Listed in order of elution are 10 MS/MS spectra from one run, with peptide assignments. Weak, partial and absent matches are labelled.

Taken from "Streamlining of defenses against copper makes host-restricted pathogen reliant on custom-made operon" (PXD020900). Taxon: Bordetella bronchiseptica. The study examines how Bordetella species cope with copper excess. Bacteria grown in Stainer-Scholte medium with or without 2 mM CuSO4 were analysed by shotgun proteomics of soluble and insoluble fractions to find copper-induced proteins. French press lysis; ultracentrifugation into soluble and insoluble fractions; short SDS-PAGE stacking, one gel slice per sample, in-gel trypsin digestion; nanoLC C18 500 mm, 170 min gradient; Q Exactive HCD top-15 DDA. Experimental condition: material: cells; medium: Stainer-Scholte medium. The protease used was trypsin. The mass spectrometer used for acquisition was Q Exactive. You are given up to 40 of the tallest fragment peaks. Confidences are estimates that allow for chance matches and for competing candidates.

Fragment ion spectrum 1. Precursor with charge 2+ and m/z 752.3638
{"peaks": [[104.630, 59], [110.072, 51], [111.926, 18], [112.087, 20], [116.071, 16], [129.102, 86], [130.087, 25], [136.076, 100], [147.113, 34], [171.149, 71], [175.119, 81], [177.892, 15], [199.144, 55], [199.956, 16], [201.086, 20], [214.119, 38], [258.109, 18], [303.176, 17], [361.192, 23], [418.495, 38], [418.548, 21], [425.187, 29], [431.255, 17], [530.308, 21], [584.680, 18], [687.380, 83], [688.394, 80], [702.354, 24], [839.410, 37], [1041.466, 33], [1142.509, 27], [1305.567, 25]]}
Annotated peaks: y1 +R (175.12), y3 +GA (303.18), y5 +NL (530.31), y7 +GD (702.35), y8 +H (839.41), y10 +SD (1041.47), y11 +T (1142.51), y12 +Y (1305.57), b2 +VV (199.14), a2 (171.15), H immonium (110.07), R-NH3 immonium (112.09), Y immonium (136.08)
Candidate: VVYTSDHGDNLGAR, probability 0.99

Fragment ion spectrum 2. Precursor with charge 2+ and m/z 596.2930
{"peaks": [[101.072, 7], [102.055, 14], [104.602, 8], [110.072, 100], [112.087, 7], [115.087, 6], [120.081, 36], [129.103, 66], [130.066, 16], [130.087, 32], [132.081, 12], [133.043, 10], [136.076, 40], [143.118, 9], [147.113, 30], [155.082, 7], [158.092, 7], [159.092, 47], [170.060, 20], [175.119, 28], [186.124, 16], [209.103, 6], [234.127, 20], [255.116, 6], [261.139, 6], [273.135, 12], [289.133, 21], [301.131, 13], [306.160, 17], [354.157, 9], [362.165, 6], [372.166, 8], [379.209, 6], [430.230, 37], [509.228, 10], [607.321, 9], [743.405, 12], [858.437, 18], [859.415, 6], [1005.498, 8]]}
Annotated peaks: y1 +K (147.11), y4 +PGE (430.23), y8 (743.41), y9 +D (858.44), y10 +F (1005.50), b8 (859.42), y1-H2O (129.10), y1-NH3 (130.09), a2 (306.16), E immonium (102.06), F immonium (120.08), W immonium (159.09)
Candidate: WFDGAGKPGEK, probability 0.99

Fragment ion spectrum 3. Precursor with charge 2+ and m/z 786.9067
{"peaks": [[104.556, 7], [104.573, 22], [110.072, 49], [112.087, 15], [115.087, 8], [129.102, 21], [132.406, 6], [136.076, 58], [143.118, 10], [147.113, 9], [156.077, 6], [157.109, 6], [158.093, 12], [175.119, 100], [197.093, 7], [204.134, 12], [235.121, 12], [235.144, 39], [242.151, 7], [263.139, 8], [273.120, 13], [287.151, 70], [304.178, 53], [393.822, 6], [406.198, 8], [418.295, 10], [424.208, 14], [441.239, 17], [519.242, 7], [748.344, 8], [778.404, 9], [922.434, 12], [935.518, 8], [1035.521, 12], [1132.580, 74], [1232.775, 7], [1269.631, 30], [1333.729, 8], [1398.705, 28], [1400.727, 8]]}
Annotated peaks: y1 +R (175.12), y9 (922.43), y10 +L (1035.52), y11 +P (1132.58), y12 +H (1269.63), b2 +FR (304.18), b3 +H (441.24), b9 (935.52), b13 (1398.71), y1-H2O (157.11), y1-NH3 (158.09), y2-NH3 (273.12), b2-NH3 (287.15), b3-NH3 (424.21), p-NH3^2 (778.40), int. HP (235.12), H immonium (110.07), R-NH3 immonium (112.09), Y immonium (136.08)
Candidate: FRHPLAAAAQGYDR, probability 0.90

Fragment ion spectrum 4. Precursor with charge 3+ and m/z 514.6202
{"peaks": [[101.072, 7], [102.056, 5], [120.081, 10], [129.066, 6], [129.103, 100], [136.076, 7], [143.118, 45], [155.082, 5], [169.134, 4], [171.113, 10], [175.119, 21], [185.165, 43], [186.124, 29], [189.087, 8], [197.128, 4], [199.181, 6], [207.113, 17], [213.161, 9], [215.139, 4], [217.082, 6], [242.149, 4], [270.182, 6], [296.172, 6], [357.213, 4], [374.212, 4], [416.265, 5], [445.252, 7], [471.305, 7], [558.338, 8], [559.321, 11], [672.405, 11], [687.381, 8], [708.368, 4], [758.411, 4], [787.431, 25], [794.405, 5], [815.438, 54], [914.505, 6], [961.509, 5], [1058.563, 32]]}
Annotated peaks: y1 +R (175.12), y3 +QL (416.27), y5 +YE (708.37), y8 +GPV (961.51), y9 +P (1058.56), b2 +AV (171.11), a2 (143.12), Q immonium (101.07), E immonium (102.06), Y immonium (136.08)
Candidate: AVGAGKPGPVYEQLR, probability 0.90

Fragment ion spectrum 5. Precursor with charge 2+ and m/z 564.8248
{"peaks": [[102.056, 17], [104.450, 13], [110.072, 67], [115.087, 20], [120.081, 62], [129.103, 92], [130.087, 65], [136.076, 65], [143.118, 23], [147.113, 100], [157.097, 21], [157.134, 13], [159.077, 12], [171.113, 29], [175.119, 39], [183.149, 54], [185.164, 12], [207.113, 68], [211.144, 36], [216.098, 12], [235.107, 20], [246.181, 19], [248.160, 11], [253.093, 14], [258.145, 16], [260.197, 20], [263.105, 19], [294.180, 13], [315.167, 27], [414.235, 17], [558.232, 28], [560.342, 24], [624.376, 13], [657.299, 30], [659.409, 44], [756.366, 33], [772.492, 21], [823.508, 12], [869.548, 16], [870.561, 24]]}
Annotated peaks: y1 +K (147.11), y2 +L (260.20), y7 (823.51), b2 +SF (235.11), b5 +AHD (558.23), b6 +V (657.30), b7 +V (756.37), y1-H2O (129.10), y1-NH3 (130.09), a2 (207.11), int. HD (253.09), H immonium (110.07), F immonium (120.08)
Candidate: SFAHDVVLLK, probability 0.99
Probable co-eluting peptide: VGTPLVSGAVVK [z=2] - b2 (157.10), y2 (246.18), b3 (258.15), y6 (560.34), y7 (659.41), y8 (772.49), y9 (869.55)

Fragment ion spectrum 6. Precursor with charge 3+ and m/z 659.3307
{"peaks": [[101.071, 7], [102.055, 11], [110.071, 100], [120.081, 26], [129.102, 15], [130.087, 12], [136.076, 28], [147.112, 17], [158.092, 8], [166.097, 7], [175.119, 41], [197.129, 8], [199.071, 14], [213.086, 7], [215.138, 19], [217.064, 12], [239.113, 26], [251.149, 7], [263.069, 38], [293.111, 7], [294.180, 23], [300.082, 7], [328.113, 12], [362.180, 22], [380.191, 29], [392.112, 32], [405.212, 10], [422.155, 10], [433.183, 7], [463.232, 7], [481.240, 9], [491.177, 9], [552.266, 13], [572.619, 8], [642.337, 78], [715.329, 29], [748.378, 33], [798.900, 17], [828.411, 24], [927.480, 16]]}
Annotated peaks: y1 +R (175.12), y11^2 (642.34), y13^2 +PD (748.38), y14^2 +T (798.90), b3 +ELH (380.19), b4 +T (481.24), y1-NH3 (158.09), b3-H2O (362.18), b4-H2O (463.23), a1 (102.06), a2 (215.14), int. PD (213.09), int. HT (239.11), int. LH (251.15), Q immonium (101.07), H immonium (110.07)
Candidate: ELHTPDPERLEQLAGDR, probability 0.90
Probable co-eluting peptide: M(ox)DEVIYEEFK [z=2] - y1 (147.11), b2 (263.07), y2 (294.18), b3 (392.11), b4 (491.18), y4 (552.27), y5 (715.33), y6 (828.41), y7 (927.48)

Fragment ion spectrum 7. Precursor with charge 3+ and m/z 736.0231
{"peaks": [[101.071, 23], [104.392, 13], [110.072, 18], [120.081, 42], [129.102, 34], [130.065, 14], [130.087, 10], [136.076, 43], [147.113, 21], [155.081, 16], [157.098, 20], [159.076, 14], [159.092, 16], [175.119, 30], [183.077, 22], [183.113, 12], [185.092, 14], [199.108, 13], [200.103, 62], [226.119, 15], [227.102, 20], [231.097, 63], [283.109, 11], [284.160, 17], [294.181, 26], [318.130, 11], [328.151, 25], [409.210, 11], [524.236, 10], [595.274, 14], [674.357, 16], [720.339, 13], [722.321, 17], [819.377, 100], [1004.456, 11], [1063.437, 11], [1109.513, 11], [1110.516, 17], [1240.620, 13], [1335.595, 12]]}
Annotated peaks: y1 +R (175.12), y7 (722.32), y8 +P (819.38), y10 +GQ (1004.46), b2-H2O (183.11), b3-H2O (284.16), Q immonium (101.07), F immonium (120.08)
Candidate: ISTPGNSPFSLTGQPSAC(cam)GTAR, probability 0.60; another sequence or form, probability 0.40
Probable co-eluting peptide: AQYGVDSM(ox)PETAENVADDFK [z=3] - y1 (147.11), b2 (200.10), y2 (294.18), y3 (409.21), y4 (524.24), y5 (595.27), y10 (1109.51)

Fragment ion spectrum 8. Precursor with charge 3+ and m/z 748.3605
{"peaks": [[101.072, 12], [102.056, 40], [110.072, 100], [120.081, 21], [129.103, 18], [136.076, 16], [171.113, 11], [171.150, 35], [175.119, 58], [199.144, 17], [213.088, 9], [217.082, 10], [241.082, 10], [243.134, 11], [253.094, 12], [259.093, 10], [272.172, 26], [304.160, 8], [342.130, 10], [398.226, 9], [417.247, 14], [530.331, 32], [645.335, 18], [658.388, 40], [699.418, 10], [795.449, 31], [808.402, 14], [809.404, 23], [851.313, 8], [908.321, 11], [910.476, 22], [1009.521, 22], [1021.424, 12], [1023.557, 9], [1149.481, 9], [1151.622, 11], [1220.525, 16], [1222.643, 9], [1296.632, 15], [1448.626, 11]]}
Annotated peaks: y1 +R (175.12), y2 +E (304.16), y3 +I (417.25), y4 +L (530.33), y5 +Q (658.39), y6 +H (795.45), y6^2 (398.23), y7 +D (910.48), y8 +L (1023.56), y10 +GA (1151.62), y11 +A (1222.64), b2 +(pyro)-QT (213.09), b3 +E (342.13), b7 (851.31), b9 +GL (1021.42), b11 +AG (1149.48), b12 +A (1220.53), b14 +LD (1448.63), int. GL (171.11), int. EE-H2O (241.08), int. IE (243.13), int. DH (253.09), int. EE (259.09), Q immonium (101.07), E immonium (102.06), H immonium (110.07)
Candidate: (pyro)-QTEEQDHGLAGALDHQLIER, probability 0.99

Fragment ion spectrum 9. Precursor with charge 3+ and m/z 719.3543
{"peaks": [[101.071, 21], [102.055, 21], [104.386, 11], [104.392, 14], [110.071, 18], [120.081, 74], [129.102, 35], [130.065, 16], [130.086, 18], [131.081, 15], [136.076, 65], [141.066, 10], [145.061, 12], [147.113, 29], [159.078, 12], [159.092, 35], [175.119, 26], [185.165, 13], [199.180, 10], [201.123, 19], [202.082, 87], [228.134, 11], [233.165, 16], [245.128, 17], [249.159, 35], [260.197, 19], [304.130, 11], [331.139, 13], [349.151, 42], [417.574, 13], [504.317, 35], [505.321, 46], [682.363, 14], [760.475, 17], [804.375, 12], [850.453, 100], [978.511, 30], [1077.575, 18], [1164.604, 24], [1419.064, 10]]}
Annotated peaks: y1 +R (175.12), y6 (682.36), y8 +PA (850.45), y9 +Q (978.51), y10 +V (1077.58), y11 +S (1164.60), b2 +SN (202.08), b3 +F (349.15), b3-H2O (331.14), int. AS-CO (131.08), int. AS-H2O (141.07), int. SG (145.06), int. AS (159.08), int. VQ (228.13), Q immonium (101.07), E immonium (102.06), H immonium (110.07), F immonium (120.08), W immonium (159.09)
Candidate: SNFLEASGWSVQPAGEHAIR, probability 0.90

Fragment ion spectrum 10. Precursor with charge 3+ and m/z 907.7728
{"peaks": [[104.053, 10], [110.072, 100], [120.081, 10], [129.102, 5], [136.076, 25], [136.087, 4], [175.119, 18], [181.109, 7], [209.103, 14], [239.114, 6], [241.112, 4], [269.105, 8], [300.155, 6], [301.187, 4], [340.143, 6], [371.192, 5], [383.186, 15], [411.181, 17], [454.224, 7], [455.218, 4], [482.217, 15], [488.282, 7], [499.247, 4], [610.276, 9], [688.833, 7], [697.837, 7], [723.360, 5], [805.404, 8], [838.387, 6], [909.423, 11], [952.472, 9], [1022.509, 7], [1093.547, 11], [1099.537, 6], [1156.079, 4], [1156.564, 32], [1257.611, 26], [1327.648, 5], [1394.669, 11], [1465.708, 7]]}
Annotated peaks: y1 +R (175.12), y4 +IAE (488.28), y7 +STE (805.40), y8 +F (952.47), y9 +F (1099.54), y10 +G (1156.56), y11 +T (1257.61), y12 +H (1394.67), y12^2 (697.84), y13 +A (1465.71), y21^2 (1156.08), b4 (411.18), b5 +A (482.22), b6 +Q (610.28), b7 +I (723.36), b8 +D (838.39), b9 +A (909.42), b9^2 (455.22), b10 +L (1022.51), b11 +A (1093.55), b13 +YA (1327.65), y12-H2O^2 (688.83), a4 (383.19), a5 (454.22), int. HA-CO (181.11), int. HA (209.10), int. HT (239.11), int. MH-CO (241.11), int. MH (269.11), int. IDA (300.16), int. AMH (340.14), int. DALA (371.19), M immonium (104.05), H immonium (110.07), F immonium (120.08), Y immonium (136.08)
Candidate: AAMHAQIDALAYAHTGFFSTEIAER, probability 0.99